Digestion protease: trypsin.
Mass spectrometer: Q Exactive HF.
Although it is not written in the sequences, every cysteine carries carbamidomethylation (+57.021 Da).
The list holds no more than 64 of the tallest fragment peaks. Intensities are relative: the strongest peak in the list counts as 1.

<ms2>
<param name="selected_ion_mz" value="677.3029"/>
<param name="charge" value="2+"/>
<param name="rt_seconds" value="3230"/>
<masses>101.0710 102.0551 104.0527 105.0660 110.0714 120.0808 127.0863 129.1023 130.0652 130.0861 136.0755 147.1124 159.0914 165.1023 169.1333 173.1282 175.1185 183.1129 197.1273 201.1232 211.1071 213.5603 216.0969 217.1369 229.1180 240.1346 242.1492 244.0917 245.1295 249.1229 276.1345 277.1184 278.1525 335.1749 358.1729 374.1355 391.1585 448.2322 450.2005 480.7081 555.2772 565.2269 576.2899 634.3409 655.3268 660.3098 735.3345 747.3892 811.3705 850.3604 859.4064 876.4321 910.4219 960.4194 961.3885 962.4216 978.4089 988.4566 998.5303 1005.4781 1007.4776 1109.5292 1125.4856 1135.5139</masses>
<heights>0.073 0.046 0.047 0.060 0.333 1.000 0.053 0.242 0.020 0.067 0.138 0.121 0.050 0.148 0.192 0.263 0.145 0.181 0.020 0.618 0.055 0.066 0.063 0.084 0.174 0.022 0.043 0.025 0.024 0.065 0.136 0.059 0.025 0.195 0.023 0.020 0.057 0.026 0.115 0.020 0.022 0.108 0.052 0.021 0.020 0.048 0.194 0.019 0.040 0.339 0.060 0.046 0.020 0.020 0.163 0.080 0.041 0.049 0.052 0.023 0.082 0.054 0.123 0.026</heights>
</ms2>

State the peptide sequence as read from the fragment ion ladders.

Precursor m/z 677.3029, charge 2+, neutral mass 1352.591 Da.

y series | from C-terminus | start H2O + H+ (19.018):
y1 147.1124: +128.0946 = K
y2 278.1525: +131.0401 = M
y3 335.1749: +57.0224 = G
y4 450.2005: +115.0256 = D
y5 565.2269: +115.0264 = D
y7 735.3345: +170.1076 = a gap that may be A + V, or G + L/I (this step gives no order)
y8 850.3604: +115.0259 = perhaps D
y9 978.4089: +128.0485 = Q
y10 1125.4856: +147.0767 = F
Step from the final y ion to the whole peptide (MH+): 228.11 = a gap that may be D + L/I, or E + V, or M + P (this step gives no order)

Reading, N- to C-terminus: [gap 228.11]FQ[gap 115.0259][gap 170.1076]DDGMK (unresolved stretches are given as masses).

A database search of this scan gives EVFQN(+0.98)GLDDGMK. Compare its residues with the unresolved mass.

EV accounts for the 228.11 gap (calc. 228.111).
N(+0.98) accounts for the 115.0259 gap (calc. 115.027).
GL accounts for the 170.1076 gap (calc. 170.106).
Its calculated mass is 1352.592 Da, and the precursor gives 1352.591.

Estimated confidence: confident
Fragment matches: 101.0710 (Imm-Q) | 102.0551 (a1) | 104.0527 (Imm-M) | 120.0808 (Imm-F) | 129.1023 (y1-H2O) | 130.0861 (y1-NH3) | 147.1124 (y1) | 201.1232 (a2) | 211.1071 (b2-H2O) | 216.0969 (internal QN(+0.98)-CO) | 229.1180 (b2) | 244.0917 (internal QN(+0.98)) | 276.1345 (internal FQ) | 278.1525 (y2) | 335.1749 (y3) | 358.1729 (b3-H2O) | 391.1585 (internal FQN(+0.98)) | 450.2005 (y4) | 480.7081 (y9-H2O^2+) | 565.2269 (y5) | 735.3345 (y7) | 850.3604 (y8) | 961.3885 (y9-NH3) | 978.4089 (y9) | 1125.4856 (y10)